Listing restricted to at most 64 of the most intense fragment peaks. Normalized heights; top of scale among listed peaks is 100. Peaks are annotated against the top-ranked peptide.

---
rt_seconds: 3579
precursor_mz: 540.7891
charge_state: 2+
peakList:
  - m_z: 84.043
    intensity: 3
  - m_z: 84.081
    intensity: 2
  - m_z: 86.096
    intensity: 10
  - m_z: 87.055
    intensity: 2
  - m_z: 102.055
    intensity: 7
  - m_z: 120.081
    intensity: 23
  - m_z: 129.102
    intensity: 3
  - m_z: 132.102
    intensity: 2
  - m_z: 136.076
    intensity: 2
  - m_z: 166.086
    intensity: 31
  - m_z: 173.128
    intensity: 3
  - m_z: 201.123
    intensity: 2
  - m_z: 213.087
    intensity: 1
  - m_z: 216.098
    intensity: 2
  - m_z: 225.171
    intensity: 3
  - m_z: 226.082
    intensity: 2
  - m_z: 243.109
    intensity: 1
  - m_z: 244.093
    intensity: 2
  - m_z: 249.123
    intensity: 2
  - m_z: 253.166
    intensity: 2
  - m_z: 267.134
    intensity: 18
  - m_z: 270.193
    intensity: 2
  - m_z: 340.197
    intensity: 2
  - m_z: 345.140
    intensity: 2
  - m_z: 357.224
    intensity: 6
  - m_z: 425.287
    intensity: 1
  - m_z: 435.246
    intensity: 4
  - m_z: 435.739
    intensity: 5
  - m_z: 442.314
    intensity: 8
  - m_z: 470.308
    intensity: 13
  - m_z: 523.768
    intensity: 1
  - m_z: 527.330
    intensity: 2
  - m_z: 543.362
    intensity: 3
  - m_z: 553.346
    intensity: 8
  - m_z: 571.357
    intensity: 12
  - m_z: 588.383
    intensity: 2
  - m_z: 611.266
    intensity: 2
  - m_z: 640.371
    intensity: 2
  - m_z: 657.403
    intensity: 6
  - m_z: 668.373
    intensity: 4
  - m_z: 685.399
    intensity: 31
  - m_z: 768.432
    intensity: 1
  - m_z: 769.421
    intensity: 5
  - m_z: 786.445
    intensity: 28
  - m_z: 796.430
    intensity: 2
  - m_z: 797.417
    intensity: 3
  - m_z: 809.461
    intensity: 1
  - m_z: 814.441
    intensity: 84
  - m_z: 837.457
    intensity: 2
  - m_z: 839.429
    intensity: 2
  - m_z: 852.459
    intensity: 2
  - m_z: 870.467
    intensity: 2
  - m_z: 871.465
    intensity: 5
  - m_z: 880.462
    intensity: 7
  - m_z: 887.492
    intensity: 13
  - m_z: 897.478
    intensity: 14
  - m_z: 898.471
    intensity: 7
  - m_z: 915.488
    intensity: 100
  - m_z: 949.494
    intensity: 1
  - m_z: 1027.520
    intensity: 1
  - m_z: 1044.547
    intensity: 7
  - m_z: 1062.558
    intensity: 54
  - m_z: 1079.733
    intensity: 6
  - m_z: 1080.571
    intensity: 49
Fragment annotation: b8 = 915.488, b7 = 814.441, precursor = 1080.571, y1 = 166.086, b6 = 685.399, a7 = 786.445, imm F = 120.081, y2 = 267.134, b8-H2O = 897.478, a8 = 887.492, b4 = 470.308, b5 = 571.357, imm L/I = 86.096, a4 = 442.314, b5-H2O = 553.346, imm E = 102.055, b8-NH3 = 898.471, a6 = 657.403, b3 = 357.224, b6-NH3 = 668.373, internal LS-CO = 173.128, a5 = 543.362, imm E-H2O = 84.043, b7-NH3 = 797.417, imm N = 87.055, b7-H2O = 796.430, internal NE-H2O = 226.082, b2-NH3 = 253.166, internal NE = 244.093, y5 = 611.266, b2 = 270.193, internal LS = 201.123, internal TN = 216.098, y2-H2O = 249.123, b3-NH3 = 340.197, internal TNE = 345.140
Putative IDs:
1) RLSITNETF [99%]
Modified residues: none
Theoretical neutral mass: 1079.5611 Da
Matched intensity: 80%
Backbone bonds with an ion: 7 of 8
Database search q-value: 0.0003
Protein: TM2 domain-containing protein 1 (TM2D1, Q9BX74)
Location: 192-200
Neutral mass: 1079.564 Da
Residues the ladder does not order: R1-L2

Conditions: Biological source: Homo sapiens. No protease step here; the peptides were measured undigested. For these measurements the instrument was Orbitrap Fusion.